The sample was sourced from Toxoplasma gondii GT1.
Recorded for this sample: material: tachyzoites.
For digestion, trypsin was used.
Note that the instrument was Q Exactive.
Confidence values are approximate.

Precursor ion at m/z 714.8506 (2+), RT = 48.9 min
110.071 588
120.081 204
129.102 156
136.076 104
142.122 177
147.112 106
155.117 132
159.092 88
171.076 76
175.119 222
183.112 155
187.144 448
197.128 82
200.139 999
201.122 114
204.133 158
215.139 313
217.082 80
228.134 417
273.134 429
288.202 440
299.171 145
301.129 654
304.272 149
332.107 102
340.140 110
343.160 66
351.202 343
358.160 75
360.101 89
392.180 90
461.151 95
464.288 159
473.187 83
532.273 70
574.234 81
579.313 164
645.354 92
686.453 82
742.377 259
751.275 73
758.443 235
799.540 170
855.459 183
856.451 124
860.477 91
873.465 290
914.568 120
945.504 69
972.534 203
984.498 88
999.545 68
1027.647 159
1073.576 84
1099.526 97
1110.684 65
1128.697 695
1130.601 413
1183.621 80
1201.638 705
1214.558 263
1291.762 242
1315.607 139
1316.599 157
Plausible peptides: {"ITDDELYDIFGK": 0.99}
Molecular formula: C65H97N13O23; Calculated monoisotopic mass: 1427.6820 Da; Precursor error: +3.2 ppm; Explained intensity: 31%; Organism: Toxoplasma gondii; Order not shown by the fragments: none
Labelled peaks: 120.081 -> F immonium, 129.102 -> y_1-H2O, 136.076 -> Y immonium, 147.112 -> y_1, 187.144 -> a_2, 197.128 -> b_2-H2O, 204.133 -> y_2, 215.139 -> b_2, 332.107 -> internal TDD, 351.202 -> y_3, 358.160 -> internal DEL, 360.101 -> internal DDE, 392.180 -> internal LYD, 461.151 -> internal TDDE, 464.288 -> y_4, 473.187 -> internal DDEL, 574.234 -> b_5, 579.313 -> y_5, 742.377 -> y_6, 855.459 -> y_7, 984.498 -> y_8, 1099.526 -> y_9, 1214.558 -> y_10, 1315.607 -> y_11, 1316.599 -> y_11 M+1
Apparently also in the isolation window: NIAGTVDLLEDLR (2+, m/z 714.89): 175.119 -> y_1, 228.134 -> b_2, 288.202 -> y_2, 299.171 -> b_3, 532.273 -> y_4, 645.354 -> y_5, 758.443 -> y_6, 873.465 -> y_7, 972.534 -> y_8, 1073.576 -> y_9, 1130.601 -> y_10, 1201.638 -> y_11